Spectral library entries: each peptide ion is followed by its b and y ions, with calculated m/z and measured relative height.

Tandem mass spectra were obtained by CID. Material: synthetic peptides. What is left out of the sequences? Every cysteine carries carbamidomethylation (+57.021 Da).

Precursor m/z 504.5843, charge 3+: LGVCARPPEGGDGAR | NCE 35
171.113 35 (b2+)
175.119 6 (y1+)
246.156 3 (y2+)
266.627 2 (y6++)
270.181 69 (b3+)
303.178 60 (y3+)
329.179 14 (b6++)
331.149 14 (y7++)
377.705 12 (b7++)
379.675 3 (y8++)
418.204 4 (y4+)
426.231 7 (b8++)
428.201 149 (y9++)
430.212 53 (b4+)
475.226 10 (y5+)
490.753 40 (b9++)
506.252 1 (y10++)
519.263 8 (b10++)
532.247 39 (y6+)
541.771 587 (y11++)
547.774 2 (b11++)
605.288 21 (b12++)
621.786 1000 (y12++)
657.350 57 (b6+)
661.290 8 (y7+)
671.320 234 (y13++)
699.831 578 (y14++)
758.343 14 (y8+)
851.456 1 (b8+)
855.396 22 (y9+)
980.498 2 (b9+)

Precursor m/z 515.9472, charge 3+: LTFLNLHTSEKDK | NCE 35
147.113 1 (y1+)
215.139 141 (b2+)
260.142 2 (y4++)
262.140 6 (y2+)
303.658 1 (y5++)
354.182 4 (y6++)
362.207 9 (b3+)
390.235 7 (y3+)
420.242 4 (b7++)
422.712 11 (y7++)
470.766 6 (b8++)
475.292 11 (b4+)
479.254 15 (y8++)
519.277 2 (y4+)
536.275 58 (y9++)
578.803 3 (b10++)
589.334 3 (b5+)
592.817 121 (y10++)
606.309 6 (y5+)
642.851 8 (b11++)
666.351 1000 (y11++)
700.364 51 (b12++)
702.419 3 (b6+)
707.357 43 (y6+)
716.875 346 (y12++)
839.477 1 (b7+)
844.416 6 (y7+)
940.525 1 (b8+)
957.500 1 (y8+)
1027.557 1 (b9+)
1071.543 2 (y9+)
1156.600 1 (b10+)
1184.627 1 (y10+)

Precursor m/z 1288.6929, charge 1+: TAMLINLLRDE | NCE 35
417.217 33 (b4+)
419.188 15 (y3+)
530.301 9 (b5+)
532.273 14 (y4+)
644.344 44 (b6+)
645.357 64 (y5+)
757.428 80 (b7+)
759.400 34 (y6+)
870.512 29 (b8+)
872.484 37 (y7+)
985.568 47 (y8+)
1026.613 281 (b9+)
1116.608 63 (y9+)
1141.640 1000 (b10+)
1187.645 57 (y10+)

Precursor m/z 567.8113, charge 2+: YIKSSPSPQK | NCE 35
275.171 20 (y2+)
277.155 142 (b2+)
278.658 1 (y5++)
290.160 2 (b5++)
322.174 2 (y6++)
365.690 6 (y7++)
372.224 242 (y3+)
382.203 2 (b7++)
405.250 61 (b3+)
429.738 1000 (y8++)
430.729 34 (b8++)
459.256 42 (y4+)
486.280 173 (y9++)
492.282 145 (b4+)
494.759 54 (b9++)
556.309 345 (y5+)
579.314 97 (b5+)
643.341 328 (y6+)
676.366 12 (b6+)
730.373 946 (y7+)
763.398 164 (b7+)
858.468 634 (y8+)
860.451 21 (b8+)
971.552 20 (y9+)
988.510 123 (b9+)

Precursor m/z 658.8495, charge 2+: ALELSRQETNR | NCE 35
185.128 11 (b2+)
289.162 59 (y2+)
314.171 139 (b3+)
324.159 3 (y5++)
335.698 2 (b6++)
390.210 522 (y3+)
402.210 40 (y6++)
427.255 44 (b4+)
445.726 61 (y7++)
464.248 8 (b8++)
502.268 1000 (y8++)
514.287 29 (b5+)
514.772 29 (b9++)
519.252 172 (y4+)
566.789 101 (y9++)
571.794 26 (b10++)
623.331 61 (y10++)
647.311 291 (y5+)
670.388 161 (b6+)
798.447 108 (b7+)
803.412 11 (y6+)
890.444 26 (y7+)
927.489 709 (b8+)
1003.528 9 (y8+)
1028.537 103 (b9+)
1132.571 7 (y9+)
1142.580 338 (b10+)

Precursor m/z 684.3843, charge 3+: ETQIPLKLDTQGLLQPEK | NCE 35
231.098 4 (b2+)
251.137 1 (y4++)
276.155 4 (y2+)
307.679 1 (y5++)
359.156 32 (b3+)
364.221 4 (y6++)
373.208 128 (y3+)
392.732 11 (y7++)
456.761 15 (y8++)
462.282 2 (b8++)
472.240 55 (b4+)
501.267 77 (y4+)
507.285 24 (y9++)
564.798 4 (y10++)
569.293 7 (b5+)
570.319 15 (b10++)
614.351 107 (y5+)
621.340 10 (y11++)
634.348 53 (b11++)
719.401 50 (b13++)
727.435 33 (y6+)
741.930 7 (y13++)
775.943 81 (b14++)
784.456 147 (y7+)
790.456 1000 (y14++)
810.472 5 (b7+)
839.972 127 (b15++)
846.998 83 (y15++)
888.499 5 (b16++)
911.028 71 (y16++)
912.515 31 (y8+)
923.556 3 (b8+)
953.020 61 (b17++)
961.552 3 (y17++)
1013.563 9 (y9+)
1038.583 11 (b9+)
1128.589 3 (y10+)
1139.631 6 (b10+)
1241.674 1 (y11+)
1267.689 3 (b11+)
1324.711 2 (b12+)
1437.795 1 (b13+)
1550.879 1 (b14+)
1678.937 1 (b15+)

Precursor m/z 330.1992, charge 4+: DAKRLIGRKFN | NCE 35
133.061 2 (y1+)
158.087 5 (b3++)
188.780 19 (y4+++)
204.616 2 (y3++)
207.787 2 (y5+++)
233.150 4 (b6+++)
236.137 10 (b4++)
245.482 6 (y6+++)
280.129 521 (y2+)
282.666 55 (y4++)
292.679 32 (b5++)
304.191 436 (b8+++)
311.177 827 (y5++)
315.166 1000 (b3+)
377.732 48 (b7++)
408.224 32 (y3+)
424.261 195 (y7++)
455.783 83 (b8++)
471.267 33 (b4+)
502.312 23 (y8++)
519.830 32 (b9++)
564.325 6 (y4+)
584.352 12 (b5+)
593.364 11 (b10++)
621.347 21 (y5+)
697.436 1 (b6+)
734.431 1 (y6+)
847.515 1 (y7+)

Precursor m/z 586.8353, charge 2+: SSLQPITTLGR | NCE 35
175.071 5 (b2+)
175.119 5 (y1+)
232.140 29 (y2+)
274.164 1 (y5++)
288.155 66 (b3+)
330.706 4 (y6++)
345.224 20 (y3+)
379.232 13 (y7++)
416.214 313 (b4+)
443.261 61 (y8++)
446.272 54 (y4+)
499.803 125 (y9++)
513.267 11 (b5+)
543.319 9 (y10++)
547.320 75 (y5+)
626.351 39 (b6+)
660.404 22 (y6+)
727.398 28 (b7+)
757.457 1000 (y7+)
828.446 9 (b8+)
885.515 97 (y8+)
941.530 21 (b9+)
998.552 14 (b10+)
998.599 14 (y9+)
1085.631 1 (y10+)

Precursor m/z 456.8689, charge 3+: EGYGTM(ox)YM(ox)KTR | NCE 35
175.119 78 (y1+)
187.071 12 (b2+)
202.634 65 (y3++)
276.152 73 (y4++)
276.167 73 (y2+)
350.135 45 (b3+)
357.684 152 (y5++)
404.262 34 (y3+)
407.156 25 (b4+)
431.202 601 (y6++)
481.725 706 (y7++)
508.204 26 (b5+)
510.236 1000 (y8++)
547.220 65 (b9++)
551.297 40 (y4+)
597.744 29 (b10++)
620.278 70 (y10++)
818.303 4 (b7+)
1019.465 4 (y8+)